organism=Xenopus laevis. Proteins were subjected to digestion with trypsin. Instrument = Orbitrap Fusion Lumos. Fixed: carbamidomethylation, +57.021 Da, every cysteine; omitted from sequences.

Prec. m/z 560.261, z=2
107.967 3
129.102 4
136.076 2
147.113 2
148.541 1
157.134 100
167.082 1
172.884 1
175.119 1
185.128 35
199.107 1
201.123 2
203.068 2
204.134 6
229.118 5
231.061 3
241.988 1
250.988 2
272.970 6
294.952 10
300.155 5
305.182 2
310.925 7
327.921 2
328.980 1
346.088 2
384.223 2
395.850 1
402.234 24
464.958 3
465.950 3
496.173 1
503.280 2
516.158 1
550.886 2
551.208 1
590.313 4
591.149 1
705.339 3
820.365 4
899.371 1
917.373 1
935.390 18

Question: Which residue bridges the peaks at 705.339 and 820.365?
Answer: Peak-to-peak difference 115.026; matches aspartate (D), residue mass 115.027.

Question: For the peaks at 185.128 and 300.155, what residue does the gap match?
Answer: The residue matching the gap of 115.027 is aspartate (D), residue mass 115.027.

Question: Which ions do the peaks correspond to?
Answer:
| m/z | ion |
|---|---|
| 129.102 | y1-H2O |
| 147.113 | y1 |
| 157.134 | a2 |
| 185.128 | b2 |
| 199.107 | TP internal |
| 201.123 | LD-CO internal |
| 203.068 | DS internal |
| 204.134 | y2 |
| 229.118 | LD internal |
| 231.061 | DD internal |
| 300.155 | b3 |
| 305.182 | y3 |
| 346.088 | DDD internal |
| 384.223 | y4-H2O |
| 402.234 | y4 |
| 503.280 | y5 |
| 590.313 | y6 |
| 705.339 | y7 |
| 820.365 | y8 |
| 935.390 | y9 |

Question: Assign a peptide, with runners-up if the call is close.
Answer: ALDDDSTPTGK [99%]

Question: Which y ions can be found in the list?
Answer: y1, y2, y3, y4, y5, y6, y7, y8 and y9.